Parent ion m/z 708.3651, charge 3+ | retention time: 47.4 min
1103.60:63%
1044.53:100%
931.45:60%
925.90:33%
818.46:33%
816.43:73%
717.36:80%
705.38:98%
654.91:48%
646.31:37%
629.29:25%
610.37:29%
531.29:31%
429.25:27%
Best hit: FAVQNFATSLLDVADNLER
Chance of being right: 90%
Not ruled out: none found
Modifications: none
Monoisotopic mass: 2122.0695 Da
Explained intensity: 55%
Cleavages seen: 6 of 18
Peak assignments:
531.29  y(4)
646.31  y(5)
717.36  y(6)
816.43  y(7)
931.45  y(8)
1044.53  y(9)
629.29  y(5)-NH3

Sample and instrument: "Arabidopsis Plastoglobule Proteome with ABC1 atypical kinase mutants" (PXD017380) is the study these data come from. The sample was sourced from Arabidopsis thaliana. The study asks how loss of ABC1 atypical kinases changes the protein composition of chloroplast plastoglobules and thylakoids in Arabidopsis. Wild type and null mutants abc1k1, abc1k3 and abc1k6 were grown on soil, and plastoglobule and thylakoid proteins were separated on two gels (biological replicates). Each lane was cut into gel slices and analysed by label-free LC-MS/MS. Conditions of this sample: strain: Col-0; time: 2.5 weeks growth; medium: soil, 16 hour photoperiod. Proteolysis was carried out with trypsin. The spectra were recorded on Q Exactive.